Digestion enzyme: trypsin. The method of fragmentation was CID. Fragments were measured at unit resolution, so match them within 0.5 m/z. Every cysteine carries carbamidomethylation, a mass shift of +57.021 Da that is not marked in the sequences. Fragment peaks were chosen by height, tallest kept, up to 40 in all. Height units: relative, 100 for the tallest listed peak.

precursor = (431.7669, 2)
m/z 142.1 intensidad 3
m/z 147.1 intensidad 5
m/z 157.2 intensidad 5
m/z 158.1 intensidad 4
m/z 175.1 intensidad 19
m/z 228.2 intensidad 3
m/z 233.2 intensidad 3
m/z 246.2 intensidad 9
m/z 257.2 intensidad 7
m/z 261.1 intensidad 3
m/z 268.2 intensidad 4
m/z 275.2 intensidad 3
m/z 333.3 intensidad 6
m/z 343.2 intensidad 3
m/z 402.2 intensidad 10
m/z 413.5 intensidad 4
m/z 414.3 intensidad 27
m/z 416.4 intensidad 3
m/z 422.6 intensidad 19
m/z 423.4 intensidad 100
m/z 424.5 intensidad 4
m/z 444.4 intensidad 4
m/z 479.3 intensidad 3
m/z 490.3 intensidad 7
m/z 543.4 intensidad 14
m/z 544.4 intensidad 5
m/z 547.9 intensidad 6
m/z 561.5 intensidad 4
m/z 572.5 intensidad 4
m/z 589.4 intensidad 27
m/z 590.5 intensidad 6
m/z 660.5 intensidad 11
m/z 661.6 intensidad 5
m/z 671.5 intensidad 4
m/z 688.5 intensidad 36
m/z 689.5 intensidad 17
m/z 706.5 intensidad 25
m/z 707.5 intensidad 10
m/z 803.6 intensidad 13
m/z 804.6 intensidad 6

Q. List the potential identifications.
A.
#1 RYVAVVR, probability 0.99

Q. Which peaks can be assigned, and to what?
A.
157.2 y_1-H2O+
175.1 y_1+
257.2 y_2-NH3+
402.2 b_3-NH3+
422.6 p-H2O++
444.4 y_4+
490.3 b_4+
543.4 y_5+
544.4 y_5+ 13C
572.5 b_5-NH3+
589.4 b_5+
590.5 b_5+ 13C
660.5 a_6+
671.5 b_6-NH3+
688.5 b_6+
689.5 b_6+ 13C
706.5 y_6+
707.5 y_6+ 13C

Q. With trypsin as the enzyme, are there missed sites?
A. missed=1; after R1.

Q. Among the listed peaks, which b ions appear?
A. b4, b5 and b6.